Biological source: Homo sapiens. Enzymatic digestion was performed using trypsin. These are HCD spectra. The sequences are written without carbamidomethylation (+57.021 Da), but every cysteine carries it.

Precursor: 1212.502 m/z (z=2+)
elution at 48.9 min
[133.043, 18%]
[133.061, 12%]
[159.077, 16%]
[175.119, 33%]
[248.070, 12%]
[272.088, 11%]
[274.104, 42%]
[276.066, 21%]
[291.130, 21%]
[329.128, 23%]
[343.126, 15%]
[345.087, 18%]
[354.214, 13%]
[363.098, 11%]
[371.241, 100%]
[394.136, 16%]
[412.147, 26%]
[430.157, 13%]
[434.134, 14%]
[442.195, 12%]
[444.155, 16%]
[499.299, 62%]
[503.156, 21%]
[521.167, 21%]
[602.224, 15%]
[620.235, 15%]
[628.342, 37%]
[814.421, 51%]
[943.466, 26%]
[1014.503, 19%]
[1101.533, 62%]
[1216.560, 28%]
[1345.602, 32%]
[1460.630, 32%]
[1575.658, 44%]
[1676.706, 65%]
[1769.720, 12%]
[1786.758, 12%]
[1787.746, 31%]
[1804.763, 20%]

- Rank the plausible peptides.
  SADCSVQTDDEDSAEWEQPVR
Confidence: 99%
Lower-ranked matches: n/a

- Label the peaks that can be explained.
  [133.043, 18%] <immonium C(cam)>
[133.061, 12%] <none>
[159.077, 16%] <b2>
[175.119, 33%] <y1>
[248.070, 12%] <internal-CS>
[272.088, 11%] <none>
[274.104, 42%] <b3>
[276.066, 21%] <internal-DC>
[291.130, 21%] <none>
[329.128, 23%] <none>
[343.126, 15%] <none>
[345.087, 18%] <internal-DCS-H2O>
[354.214, 13%] <y3-NH3>
[363.098, 11%] <internal-DCS>
[371.241, 100%] <y3>
[394.136, 16%] <none>
[412.147, 26%] <none>
[430.157, 13%] <none>
[434.134, 14%] <b4>
[442.195, 12%] <none>
[444.155, 16%] <none>
[499.299, 62%] <y4>
[503.156, 21%] <b5-H2O>
[521.167, 21%] <b5>
[602.224, 15%] <b6-H2O>
[620.235, 15%] <b6>
[628.342, 37%] <y5>
[814.421, 51%] <y6>
[943.466, 26%] <y7>
[1014.503, 19%] <y8>
[1101.533, 62%] <y9>
[1216.560, 28%] <y10>
[1345.602, 32%] <y11>
[1460.630, 32%] <y12>
[1575.658, 44%] <y13>
[1676.706, 65%] <y14>
[1769.720, 12%] <none>
[1786.758, 12%] <y15-H2O>
[1787.746, 31%] <y15-NH3>
[1804.763, 20%] <y15>

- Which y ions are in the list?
  y1, y3, y4, y5, y6, y7, y8, y9, y10, y11, y12, y13, y14 and y15.

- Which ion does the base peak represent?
  It is y3 at m/z 371.241: the last 3 residues (PVR), charge 1+.